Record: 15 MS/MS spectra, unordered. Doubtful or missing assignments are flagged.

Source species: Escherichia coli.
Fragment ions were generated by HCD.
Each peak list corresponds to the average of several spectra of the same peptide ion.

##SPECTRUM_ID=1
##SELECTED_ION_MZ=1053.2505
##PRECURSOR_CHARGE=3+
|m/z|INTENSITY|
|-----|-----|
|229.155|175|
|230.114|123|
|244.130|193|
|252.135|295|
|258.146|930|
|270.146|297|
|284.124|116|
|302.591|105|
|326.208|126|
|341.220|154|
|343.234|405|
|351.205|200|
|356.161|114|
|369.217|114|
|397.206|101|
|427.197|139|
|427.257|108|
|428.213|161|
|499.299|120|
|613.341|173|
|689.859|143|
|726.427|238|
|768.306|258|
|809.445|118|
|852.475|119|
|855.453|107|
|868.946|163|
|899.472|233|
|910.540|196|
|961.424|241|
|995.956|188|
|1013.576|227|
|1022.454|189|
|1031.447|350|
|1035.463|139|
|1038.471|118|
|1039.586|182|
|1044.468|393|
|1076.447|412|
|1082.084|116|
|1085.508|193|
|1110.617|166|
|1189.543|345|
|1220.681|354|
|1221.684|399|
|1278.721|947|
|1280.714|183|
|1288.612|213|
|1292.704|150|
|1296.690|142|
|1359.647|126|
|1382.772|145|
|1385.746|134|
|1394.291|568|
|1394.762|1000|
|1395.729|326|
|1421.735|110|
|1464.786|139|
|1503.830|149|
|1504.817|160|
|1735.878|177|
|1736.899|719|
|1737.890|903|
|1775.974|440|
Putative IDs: {"SLGIPVIVTDHHLPGETLPAAEAIINPNLR": "probable"}
Peak annotations:
258.15: b3
284.12: internal PGE
341.22: internal IIN
397.21: internal LPGE
427.26: internal EAII
499.30: y4
613.34: y5
726.43: y6
910.54: y8
1013.58: y19²⁺
1039.59: y9
1082.08: y20²⁺
1110.62: y10
1278.72: y12
1382.77: b13
1385.75: y26-NH3²⁺
1394.29: y26²⁺
1775.97: y17

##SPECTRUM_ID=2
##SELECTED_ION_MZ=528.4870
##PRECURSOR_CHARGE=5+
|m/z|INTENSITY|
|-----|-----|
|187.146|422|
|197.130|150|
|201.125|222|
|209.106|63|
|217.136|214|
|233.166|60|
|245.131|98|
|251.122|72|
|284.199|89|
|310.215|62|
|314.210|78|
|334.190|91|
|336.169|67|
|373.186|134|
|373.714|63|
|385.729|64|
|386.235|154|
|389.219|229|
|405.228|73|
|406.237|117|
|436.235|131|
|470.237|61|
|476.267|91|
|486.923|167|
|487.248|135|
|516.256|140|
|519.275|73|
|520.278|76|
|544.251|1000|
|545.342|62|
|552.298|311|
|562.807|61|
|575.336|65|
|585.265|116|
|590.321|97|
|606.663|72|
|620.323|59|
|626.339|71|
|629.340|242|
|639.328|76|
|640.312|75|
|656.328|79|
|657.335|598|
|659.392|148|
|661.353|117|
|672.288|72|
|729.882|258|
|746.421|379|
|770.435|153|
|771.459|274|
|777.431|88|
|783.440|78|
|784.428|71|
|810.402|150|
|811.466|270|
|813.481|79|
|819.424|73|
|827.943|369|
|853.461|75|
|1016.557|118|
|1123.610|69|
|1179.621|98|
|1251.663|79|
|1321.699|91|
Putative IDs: {"RTDNGLLTIPVHAAYGNVSNEIKR": "secure"}
Peak annotations:
197.13: internal PV
209.11: internal HA
284.20: internal GLL
310.22: internal IPV
334.19: internal PVH
373.19: b3
373.71: y6²⁺
405.23: internal PVHA
436.24: b8²⁺
476.27: internal PVHAA
486.92: y13³⁺
516.26: a5
544.25: b5
545.34: y4
552.30: y15³⁺
629.34: a6
639.33: b6-H2O
640.31: b6-NH3
657.34: b6
659.39: y5
661.35: y12²⁺
729.88: y13²⁺
746.42: y6
819.42: y15-NH3²⁺
827.94: y15²⁺
853.46: b8-H2O
1016.56: y9
1179.62: y10
1321.70: y12

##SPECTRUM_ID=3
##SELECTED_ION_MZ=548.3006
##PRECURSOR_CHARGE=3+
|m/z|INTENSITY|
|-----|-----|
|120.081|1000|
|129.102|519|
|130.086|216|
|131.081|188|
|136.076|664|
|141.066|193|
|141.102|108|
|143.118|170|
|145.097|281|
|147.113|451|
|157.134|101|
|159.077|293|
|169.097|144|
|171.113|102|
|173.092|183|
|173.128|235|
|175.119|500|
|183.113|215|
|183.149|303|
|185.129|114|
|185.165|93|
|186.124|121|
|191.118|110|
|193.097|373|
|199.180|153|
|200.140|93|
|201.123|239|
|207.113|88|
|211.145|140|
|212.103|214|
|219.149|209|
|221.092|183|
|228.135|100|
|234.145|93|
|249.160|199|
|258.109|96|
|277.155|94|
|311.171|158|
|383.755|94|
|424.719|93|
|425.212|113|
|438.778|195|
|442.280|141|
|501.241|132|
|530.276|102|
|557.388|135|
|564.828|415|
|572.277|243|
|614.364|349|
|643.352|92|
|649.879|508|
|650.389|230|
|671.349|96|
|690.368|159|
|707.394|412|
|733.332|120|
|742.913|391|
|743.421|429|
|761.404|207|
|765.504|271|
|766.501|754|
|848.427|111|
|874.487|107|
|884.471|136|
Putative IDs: no peptide assigned

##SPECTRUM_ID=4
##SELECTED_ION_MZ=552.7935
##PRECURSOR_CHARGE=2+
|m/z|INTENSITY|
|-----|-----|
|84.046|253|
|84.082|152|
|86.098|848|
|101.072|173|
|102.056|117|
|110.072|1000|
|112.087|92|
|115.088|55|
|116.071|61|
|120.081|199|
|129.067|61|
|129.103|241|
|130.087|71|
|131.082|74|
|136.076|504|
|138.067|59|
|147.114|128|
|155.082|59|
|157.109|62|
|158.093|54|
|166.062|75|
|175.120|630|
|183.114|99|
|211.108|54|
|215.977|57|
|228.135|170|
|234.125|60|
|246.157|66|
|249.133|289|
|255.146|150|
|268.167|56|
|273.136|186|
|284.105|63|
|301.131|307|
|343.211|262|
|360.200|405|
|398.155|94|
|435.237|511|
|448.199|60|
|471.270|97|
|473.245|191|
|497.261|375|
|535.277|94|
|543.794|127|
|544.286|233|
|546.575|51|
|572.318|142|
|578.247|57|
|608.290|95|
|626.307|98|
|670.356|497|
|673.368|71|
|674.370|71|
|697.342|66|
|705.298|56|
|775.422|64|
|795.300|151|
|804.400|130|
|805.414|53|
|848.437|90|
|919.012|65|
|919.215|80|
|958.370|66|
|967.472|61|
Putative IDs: {"RTLSPDYPR": "probable"}
Protein match: tRNA 5-carboxymethoxyuridine methyltransferase (cmoM, P36566)
Location: 178-186
Peak annotations:
86.10: imm(L/I)
112.09: imm(R-NH3)
136.08: imm(Y)
157.11: y1-H2O
158.09: y1-NH3
175.12: y1
255.15: y2-NH3
435.24: y3
543.79: precursor-H2O²⁺
544.29: precursor-NH3²⁺
670.36: b6

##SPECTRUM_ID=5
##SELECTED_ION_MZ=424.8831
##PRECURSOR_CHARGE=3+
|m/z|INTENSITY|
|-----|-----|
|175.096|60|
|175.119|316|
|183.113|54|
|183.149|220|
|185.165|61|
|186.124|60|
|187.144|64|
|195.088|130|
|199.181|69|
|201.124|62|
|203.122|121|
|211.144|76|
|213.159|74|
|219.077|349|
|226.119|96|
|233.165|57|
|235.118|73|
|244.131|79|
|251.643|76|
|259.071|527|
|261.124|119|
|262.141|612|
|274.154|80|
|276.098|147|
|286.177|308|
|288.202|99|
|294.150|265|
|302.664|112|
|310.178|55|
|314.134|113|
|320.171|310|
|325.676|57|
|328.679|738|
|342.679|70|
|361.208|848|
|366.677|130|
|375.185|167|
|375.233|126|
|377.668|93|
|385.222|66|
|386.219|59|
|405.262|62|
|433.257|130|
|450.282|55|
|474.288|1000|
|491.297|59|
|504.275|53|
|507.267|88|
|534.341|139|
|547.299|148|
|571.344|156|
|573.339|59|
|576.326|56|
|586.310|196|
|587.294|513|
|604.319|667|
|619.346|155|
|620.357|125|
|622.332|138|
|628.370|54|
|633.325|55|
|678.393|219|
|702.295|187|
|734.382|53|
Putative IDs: {"SLH[+79.9663]LNGPIVDK": "secure"}
Protein match: Thymidine phosphorylase (deoA, P07650)
Location: 74-84
Peak annotations:
183.11: b2-H2O
201.12: b2
244.13: y2-H2O
262.14: y2
286.18: y5²⁺
314.13: b5-H2O²⁺
361.21: y3
474.29: y4
571.34: y5
628.37: y6
702.30: b6

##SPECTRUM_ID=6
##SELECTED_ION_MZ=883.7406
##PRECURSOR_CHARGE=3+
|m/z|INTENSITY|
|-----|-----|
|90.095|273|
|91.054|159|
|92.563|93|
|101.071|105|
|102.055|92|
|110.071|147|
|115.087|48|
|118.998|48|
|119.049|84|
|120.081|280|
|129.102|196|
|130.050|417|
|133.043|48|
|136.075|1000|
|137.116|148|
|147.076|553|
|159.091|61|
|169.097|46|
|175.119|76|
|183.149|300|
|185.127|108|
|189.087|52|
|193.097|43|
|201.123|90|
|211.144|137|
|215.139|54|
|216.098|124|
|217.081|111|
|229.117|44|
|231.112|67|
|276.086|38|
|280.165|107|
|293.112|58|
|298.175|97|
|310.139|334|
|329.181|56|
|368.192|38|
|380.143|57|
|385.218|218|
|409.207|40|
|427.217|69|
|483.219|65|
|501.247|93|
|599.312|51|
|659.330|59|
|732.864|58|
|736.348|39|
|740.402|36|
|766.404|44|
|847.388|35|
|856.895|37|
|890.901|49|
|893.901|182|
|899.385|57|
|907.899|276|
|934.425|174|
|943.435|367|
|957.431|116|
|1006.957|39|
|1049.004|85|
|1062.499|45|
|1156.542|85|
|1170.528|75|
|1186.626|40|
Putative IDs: {"RLDDVYGDRNLFC[+57.0215]SCVPISEYQ": "probable"}
Protein match: Glycine dehydrogenase (decarboxylating) (gcvP, P33195)
Location: 936-957
Peak annotations:
101.07: imm(Q)
102.06: imm(E)
120.08: imm(F)
130.05: y1-NH3
133.04: imm(C(cam))
136.08: imm(Y)
147.08: y1
183.15: internal PI-CO
189.09: internal SE-CO
201.12: internal IS
211.14: internal PI
217.08: internal SE
229.12: internal LD
280.17: internal PIS-H2O
293.11: y2-NH3
298.18: internal PIS
310.14: y2
368.19: b3-NH3
380.14: internal SEY
385.22: b3
427.22: internal PISE
483.22: b4-NH3
599.31: b5
659.33: b11²⁺
732.86: b12²⁺
736.35: y6
847.39: b14-H2O²⁺
899.39: b15-NH3²⁺
907.90: b15²⁺
934.43: b8
957.43: b16²⁺
1062.50: b18²⁺
1170.53: b20²⁺

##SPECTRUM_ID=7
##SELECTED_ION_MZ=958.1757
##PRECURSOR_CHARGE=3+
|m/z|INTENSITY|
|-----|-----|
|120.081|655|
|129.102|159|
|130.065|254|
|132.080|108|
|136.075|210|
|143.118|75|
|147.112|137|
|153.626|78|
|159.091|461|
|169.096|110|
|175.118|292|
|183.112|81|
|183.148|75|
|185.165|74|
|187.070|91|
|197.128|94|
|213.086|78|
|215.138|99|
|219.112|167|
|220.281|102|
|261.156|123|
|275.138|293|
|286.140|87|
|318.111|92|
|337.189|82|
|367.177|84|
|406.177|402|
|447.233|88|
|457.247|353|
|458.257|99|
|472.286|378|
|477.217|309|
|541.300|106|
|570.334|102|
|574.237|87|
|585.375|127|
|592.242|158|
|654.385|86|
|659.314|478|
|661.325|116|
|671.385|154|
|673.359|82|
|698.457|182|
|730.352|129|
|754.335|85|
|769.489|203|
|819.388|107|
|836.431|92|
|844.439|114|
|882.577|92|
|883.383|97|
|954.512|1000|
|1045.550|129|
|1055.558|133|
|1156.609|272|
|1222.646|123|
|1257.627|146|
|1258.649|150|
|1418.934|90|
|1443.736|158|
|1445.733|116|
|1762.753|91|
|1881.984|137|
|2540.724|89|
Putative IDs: {"SGSPLVIGLGM[+15.9949]GEN[+0.9840]FIASDQLALLPVTR": "probable"}
Protein match: Glutamine--fructose-6-phosphate aminotransferase [isomerizing] (glmS, P17169)
Location: 175-202
Peak annotations:
120.08: imm(F)
175.12: y1
472.29: y4
541.30: b6
585.38: y5
654.39: b7
698.46: y6
769.49: y7
882.58: y8

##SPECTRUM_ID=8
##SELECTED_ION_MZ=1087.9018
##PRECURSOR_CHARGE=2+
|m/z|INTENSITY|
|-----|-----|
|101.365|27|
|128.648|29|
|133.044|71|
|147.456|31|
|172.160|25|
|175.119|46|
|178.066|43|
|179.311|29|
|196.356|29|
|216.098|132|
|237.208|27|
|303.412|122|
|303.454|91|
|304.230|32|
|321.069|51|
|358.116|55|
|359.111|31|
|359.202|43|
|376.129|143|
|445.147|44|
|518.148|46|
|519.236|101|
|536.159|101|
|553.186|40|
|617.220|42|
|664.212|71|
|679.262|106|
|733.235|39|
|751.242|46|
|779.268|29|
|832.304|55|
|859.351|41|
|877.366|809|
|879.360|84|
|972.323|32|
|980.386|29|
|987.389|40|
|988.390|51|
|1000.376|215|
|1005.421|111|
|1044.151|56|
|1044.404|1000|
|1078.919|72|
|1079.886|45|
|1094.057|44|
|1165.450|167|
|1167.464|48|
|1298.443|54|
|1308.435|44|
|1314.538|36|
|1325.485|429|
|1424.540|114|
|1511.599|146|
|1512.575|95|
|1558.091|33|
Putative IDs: {"SQC[+57.0215]C[+57.0215]QSVC[+57.0215]C[+57.0215]QPTC[+57.0215]C[+57.0215]RPS": "secure"}
Peak annotations:
133.04: imm(C(cam))
216.10: b2
321.07: internal C[+57.0215]C[+57.0215]
358.12: b3-H2O
359.11: b3-NH3
359.20: y3
376.13: b3
518.15: b4-H2O
519.24: y4
536.16: b4
664.21: b5
679.26: y5
733.24: b6-H2O
751.24: b6
832.30: b7-H2O
859.35: y7-H2O
877.37: y7
987.39: y8-H2O
988.39: y8-NH3
1005.42: y8
1044.40: y16²⁺
1078.92: precursor-H2O²⁺
1165.45: y9
1298.44: b10
1308.44: y10-NH3
1325.49: y10
1424.54: y11
1511.60: y12

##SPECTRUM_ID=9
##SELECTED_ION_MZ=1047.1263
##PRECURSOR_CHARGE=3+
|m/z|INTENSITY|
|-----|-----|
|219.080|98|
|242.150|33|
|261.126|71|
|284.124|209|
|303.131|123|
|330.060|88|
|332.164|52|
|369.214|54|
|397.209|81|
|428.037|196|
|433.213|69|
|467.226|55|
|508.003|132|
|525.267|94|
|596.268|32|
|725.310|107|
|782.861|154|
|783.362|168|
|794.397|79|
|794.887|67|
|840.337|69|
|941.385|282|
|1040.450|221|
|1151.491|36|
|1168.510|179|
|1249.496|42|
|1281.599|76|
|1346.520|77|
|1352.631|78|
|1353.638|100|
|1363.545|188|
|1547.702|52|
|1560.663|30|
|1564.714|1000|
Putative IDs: {"SMLTSQQDENDNP[+15.9949]VPDALQVTDEEYER": "probable", "SM[+15.9949]LTSQQDENDNPVPDALQVTDEEYER": "outside chance"}
Protein match: Regulatory ATPase RavA (ravA, P31473)
Location: 188-214
Peak annotations, assuming the first:
219.08: b2
242.15: internal LQ
284.12: internal PDA
332.16: b3
397.21: internal PDAL
433.21: b4
467.23: y3
525.27: internal PDALQ
596.27: y4
725.31: y5
782.86: y13²⁺
783.36: y13²⁺ M+1
840.34: y6
941.39: y7
1040.45: y8
1151.49: y9-NH3
1168.51: y9
1249.50: b11
1281.60: y10
1346.52: b12-NH3
1352.63: y11
1353.64: y11 M+1
1363.55: b12
1564.71: y13

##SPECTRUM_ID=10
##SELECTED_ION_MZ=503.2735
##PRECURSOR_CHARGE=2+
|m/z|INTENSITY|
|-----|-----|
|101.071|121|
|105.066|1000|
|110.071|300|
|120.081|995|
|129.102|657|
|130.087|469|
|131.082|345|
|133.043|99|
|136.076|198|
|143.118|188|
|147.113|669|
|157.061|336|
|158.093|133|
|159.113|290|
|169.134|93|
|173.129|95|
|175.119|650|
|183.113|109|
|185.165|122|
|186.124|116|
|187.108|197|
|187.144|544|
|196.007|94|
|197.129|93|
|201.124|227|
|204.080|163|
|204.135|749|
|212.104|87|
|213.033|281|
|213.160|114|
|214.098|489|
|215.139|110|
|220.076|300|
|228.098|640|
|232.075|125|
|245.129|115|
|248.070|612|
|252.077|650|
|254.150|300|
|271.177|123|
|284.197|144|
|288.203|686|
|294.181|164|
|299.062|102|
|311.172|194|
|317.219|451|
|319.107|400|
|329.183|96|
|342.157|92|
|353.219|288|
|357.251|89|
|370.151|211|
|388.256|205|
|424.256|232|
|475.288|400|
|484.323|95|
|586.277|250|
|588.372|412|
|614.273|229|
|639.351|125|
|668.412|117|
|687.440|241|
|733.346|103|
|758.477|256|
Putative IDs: {"SC[+57.0215]AVLSAIGK": "secure"}
Protein match: S-adenosylmethionine synthase (metK, P0A817)
Location: 89-98
Peak annotations:
129.10: y1-H2O
130.09: y1-NH3
133.04: imm(C(cam))
147.11: y1
186.12: y2-H2O
187.11: y2-NH3
204.14: y2
220.08: a2
248.07: b2
284.20: internal AVL
317.22: y3
319.11: b3
329.18: internal SAIG
388.26: y4
475.29: y5
588.37: y6
687.44: y7
758.48: y8

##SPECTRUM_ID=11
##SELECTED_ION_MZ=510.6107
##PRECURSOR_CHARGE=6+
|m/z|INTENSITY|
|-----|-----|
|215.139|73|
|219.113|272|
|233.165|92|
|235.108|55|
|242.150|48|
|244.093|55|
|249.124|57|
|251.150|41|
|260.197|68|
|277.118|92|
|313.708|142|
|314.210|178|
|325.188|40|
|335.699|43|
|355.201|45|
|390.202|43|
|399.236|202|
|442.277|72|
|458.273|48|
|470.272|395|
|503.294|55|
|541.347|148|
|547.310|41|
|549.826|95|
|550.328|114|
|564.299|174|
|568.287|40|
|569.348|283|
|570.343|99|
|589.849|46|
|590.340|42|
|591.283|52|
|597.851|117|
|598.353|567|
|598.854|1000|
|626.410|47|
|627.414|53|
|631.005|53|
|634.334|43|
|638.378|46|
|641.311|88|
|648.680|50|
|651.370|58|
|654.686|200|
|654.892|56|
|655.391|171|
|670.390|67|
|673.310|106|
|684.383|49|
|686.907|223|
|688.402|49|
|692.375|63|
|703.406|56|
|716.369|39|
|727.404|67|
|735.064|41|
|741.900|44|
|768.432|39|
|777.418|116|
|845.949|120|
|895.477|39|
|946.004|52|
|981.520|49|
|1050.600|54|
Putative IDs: {"RIEAVTGEGAIATVHADSDRLSEVAHLLK": "secure"}
Protein match: Alanine--tRNA ligase (alaS, P00957)
Location: 694-722
Peak annotations:
242.15: internal GAI
244.09: internal GEG
260.20: y2
335.70: b6²⁺
355.20: b7-H2O²⁺
399.24: b3
442.28: a4
470.27: b4
541.35: a5
564.30: y15³⁺
569.35: b5
570.34: b5 M+1
631.01: y17³⁺
654.69: y18³⁺
670.39: b6
684.38: y12²⁺
692.38: y19³⁺
727.40: b7
735.06: y21³⁺
741.90: y13²⁺
777.42: y14²⁺
845.95: y15²⁺
895.48: y16²⁺
946.00: y17²⁺
981.52: y18²⁺

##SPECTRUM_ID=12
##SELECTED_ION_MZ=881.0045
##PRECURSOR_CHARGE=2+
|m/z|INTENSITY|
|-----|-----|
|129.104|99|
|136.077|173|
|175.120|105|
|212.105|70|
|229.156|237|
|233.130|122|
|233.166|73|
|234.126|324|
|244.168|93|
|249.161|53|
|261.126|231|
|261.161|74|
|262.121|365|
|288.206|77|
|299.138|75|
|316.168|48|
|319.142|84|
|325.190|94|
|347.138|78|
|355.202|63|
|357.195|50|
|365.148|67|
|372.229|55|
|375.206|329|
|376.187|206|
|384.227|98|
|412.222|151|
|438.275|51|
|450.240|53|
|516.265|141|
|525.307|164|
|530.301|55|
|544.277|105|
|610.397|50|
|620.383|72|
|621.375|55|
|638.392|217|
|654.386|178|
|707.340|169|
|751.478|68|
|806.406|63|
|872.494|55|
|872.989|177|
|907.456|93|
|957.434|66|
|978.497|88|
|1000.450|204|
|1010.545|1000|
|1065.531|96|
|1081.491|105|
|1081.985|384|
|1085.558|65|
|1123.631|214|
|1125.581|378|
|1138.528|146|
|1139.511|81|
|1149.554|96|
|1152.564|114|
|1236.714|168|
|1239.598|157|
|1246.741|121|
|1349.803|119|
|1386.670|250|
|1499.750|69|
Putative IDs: {"SPNILLIPGTSSVGHLR": "probable"}
Peak annotations:
175.12: y1
288.21: y2
299.14: b3
325.19: internal PNI
384.23: a4
412.22: b4
438.28: internal PNIL
525.31: b5
610.40: a6
620.38: b6-H2O
638.39: b6
751.48: b7
872.49: precursor-NH3²⁺
1010.55: y10
1123.63: y11
1236.71: y12
1349.80: y13

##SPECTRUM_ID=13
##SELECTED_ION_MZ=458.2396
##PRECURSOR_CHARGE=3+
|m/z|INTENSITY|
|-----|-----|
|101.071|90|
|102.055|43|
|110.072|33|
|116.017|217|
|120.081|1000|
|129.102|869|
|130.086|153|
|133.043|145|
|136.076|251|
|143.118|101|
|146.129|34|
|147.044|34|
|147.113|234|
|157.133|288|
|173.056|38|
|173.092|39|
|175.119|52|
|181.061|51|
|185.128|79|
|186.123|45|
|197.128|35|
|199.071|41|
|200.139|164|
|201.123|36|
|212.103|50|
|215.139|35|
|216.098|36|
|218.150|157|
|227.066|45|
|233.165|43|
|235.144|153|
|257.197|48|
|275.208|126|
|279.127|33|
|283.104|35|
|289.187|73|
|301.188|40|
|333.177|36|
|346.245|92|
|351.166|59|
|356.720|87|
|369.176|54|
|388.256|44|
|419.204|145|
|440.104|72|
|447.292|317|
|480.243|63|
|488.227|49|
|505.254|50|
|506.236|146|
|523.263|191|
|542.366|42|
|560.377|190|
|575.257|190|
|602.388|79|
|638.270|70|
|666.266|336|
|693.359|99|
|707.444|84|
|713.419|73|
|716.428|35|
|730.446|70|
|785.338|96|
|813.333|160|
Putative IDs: {"RFDSC[+57.0215]FLTAKK": "secure"}
Protein match: Uncharacterized oxidoreductase YhhX (yhhX, P46853)
Location: 126-136
Peak annotations:
120.08: imm(F)
129.10: y1-H2O
130.09: y1-NH3
133.04: imm(C(cam))
147.11: y1
257.20: y2-H2O
275.21: y2
301.19: internal TAK
346.25: y3
419.20: b3
447.29: y4
488.23: b4-H2O
506.24: b4
542.37: y5-H2O
560.38: y5
638.27: a5
666.27: b5
707.44: y6
785.34: a6
813.33: b6

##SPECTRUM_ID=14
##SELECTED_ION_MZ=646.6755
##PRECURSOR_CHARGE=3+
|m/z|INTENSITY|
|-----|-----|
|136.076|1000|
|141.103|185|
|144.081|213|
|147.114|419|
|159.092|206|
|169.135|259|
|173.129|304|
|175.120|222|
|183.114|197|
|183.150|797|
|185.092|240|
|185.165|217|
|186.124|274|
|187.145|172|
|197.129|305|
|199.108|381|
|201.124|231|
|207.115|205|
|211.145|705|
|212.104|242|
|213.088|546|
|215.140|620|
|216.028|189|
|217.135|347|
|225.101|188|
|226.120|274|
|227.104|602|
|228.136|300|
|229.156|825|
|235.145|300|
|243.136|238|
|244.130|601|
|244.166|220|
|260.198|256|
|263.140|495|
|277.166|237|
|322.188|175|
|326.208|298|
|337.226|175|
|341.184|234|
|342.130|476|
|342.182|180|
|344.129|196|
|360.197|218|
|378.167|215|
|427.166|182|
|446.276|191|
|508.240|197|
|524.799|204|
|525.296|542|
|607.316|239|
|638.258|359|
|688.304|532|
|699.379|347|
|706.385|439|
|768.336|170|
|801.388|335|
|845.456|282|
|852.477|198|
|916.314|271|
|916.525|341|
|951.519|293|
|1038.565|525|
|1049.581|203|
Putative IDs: {"SHSAAYALVSYQTLWLK": "secure"}
Protein match: DNA polymerase III subunit alpha (dnaE, P10443)
Location: 759-775
Peak annotations:
136.08: imm(Y)
147.11: y1
159.09: imm(W)
225.10: b2
260.20: y2
322.19: y5-NH3²⁺
446.28: y3
688.30: b7
801.39: b8
951.52: y7
1038.57: y8

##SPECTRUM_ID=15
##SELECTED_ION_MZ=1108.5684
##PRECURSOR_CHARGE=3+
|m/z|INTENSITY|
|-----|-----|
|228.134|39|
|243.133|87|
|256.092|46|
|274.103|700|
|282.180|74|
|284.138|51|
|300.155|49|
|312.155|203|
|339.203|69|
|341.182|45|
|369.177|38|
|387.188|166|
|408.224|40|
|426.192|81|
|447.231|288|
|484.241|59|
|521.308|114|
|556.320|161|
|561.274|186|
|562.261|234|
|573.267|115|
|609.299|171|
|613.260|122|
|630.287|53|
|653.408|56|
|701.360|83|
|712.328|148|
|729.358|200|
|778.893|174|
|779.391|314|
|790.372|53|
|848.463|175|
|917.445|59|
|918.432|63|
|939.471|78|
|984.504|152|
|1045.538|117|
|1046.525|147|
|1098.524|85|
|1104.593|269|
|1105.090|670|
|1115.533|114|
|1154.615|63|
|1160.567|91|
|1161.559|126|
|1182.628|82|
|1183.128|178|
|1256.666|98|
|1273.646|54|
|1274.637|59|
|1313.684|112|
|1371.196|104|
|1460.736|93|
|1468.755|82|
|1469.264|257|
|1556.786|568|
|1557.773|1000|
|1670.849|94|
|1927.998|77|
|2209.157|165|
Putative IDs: {"SGELPVDNFGVPLAGSLIPWIDKQLDN[+0.9840]GQSR": "secure"}
Protein match: Aspartate-semialdehyde dehydrogenase (asd, P0A9Q9)
Location: 210-240
Peak annotations:
243.13: internal EL
256.09: b3-H2O
274.10: b3
282.18: internal PLA
284.14: internal PW
300.16: internal GEL
312.16: internal PVD
339.20: internal PLAG
369.18: b4-H2O
387.19: b4
447.23: y4
484.24: b5
562.26: y5
573.27: internal PVDNF
630.29: internal PVDNFG
779.39: y13²⁺
790.37: y7
918.43: y8
1046.53: y9
1098.52: b11-NH3
1105.09: y20²⁺
1115.53: b11
1154.62: y21²⁺
1161.56: y10
1183.13: y22²⁺
1256.67: y23²⁺
1274.64: y11
1313.68: y24²⁺
1371.20: y25²⁺
1460.74: y12
1469.26: y27²⁺
1557.77: y13
1670.85: y14
1928.00: y17
2209.16: y20